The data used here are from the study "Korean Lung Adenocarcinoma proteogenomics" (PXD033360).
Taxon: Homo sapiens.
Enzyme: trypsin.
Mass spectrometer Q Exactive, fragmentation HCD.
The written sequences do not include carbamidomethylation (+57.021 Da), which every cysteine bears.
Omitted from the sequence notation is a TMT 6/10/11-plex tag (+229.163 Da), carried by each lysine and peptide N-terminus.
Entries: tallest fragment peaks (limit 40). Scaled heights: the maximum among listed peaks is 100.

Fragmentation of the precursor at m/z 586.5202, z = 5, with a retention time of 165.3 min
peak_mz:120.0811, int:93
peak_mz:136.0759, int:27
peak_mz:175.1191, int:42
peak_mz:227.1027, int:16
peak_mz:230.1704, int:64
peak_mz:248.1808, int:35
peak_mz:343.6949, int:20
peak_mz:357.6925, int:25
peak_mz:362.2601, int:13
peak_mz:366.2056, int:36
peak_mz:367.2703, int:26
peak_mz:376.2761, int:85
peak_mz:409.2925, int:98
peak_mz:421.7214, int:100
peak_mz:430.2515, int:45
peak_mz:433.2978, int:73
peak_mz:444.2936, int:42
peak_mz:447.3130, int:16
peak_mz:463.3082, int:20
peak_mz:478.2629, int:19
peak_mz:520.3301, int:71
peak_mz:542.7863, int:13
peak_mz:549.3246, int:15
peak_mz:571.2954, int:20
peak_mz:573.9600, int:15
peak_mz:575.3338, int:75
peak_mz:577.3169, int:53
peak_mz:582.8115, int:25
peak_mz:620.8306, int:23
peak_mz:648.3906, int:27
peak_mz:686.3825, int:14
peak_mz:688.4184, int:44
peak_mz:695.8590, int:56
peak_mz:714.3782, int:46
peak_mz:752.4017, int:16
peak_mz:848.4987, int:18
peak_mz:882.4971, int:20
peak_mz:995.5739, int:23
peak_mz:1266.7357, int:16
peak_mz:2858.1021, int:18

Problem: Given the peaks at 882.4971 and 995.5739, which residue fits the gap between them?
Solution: The gap amounts to 113.0768; the matching residue is leucine or isoleucine (L/I) at residue mass 113.0841.

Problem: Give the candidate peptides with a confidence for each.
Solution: AEFHQIEGVVADHGLTLGHLMGVLR (0.99)

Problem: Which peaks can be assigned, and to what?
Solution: 421.72 (b5++); 120.08 (Imm-F); 575.33 (y5+); 230.17 (intact tag); 577.32 (b3+); 714.38 (b4+); 430.25 (b2+); 688.42 (y6+); 175.12 (y1+); 444.29 (y4+); 357.69 (b4++); 620.83 (b9++); 995.57 (y9+); 571.30 (b8++); 882.50 (y8+); 478.26 (b6++); 1266.74 (y12+); 573.96 (b14+++); 549.32 (a3+); 686.38 (a4+); 542.79 (b7++)

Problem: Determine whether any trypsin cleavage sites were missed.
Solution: None present.

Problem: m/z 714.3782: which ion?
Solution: Peak at m/z 714.3782, assigned b4+: the first 4 residues (AEFH), charge 1+.